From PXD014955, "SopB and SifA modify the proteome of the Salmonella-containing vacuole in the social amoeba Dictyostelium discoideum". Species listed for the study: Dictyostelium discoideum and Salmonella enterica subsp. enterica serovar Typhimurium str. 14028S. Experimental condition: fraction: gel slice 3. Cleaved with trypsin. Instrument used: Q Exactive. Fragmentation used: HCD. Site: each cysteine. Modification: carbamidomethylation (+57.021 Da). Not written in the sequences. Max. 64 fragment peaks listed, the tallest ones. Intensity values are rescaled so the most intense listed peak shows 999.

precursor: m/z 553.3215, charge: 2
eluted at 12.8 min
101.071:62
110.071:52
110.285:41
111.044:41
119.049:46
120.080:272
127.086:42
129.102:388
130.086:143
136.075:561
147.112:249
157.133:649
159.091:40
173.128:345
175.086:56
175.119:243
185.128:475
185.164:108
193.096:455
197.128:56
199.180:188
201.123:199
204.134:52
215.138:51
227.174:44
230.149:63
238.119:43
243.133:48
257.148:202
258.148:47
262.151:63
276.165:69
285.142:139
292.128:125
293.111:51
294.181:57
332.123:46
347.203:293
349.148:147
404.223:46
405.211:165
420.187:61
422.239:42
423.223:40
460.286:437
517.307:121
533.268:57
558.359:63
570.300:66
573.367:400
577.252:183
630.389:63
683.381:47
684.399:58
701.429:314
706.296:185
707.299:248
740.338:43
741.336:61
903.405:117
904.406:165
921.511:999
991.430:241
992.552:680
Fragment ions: -
Leading candidate: no peptide assigned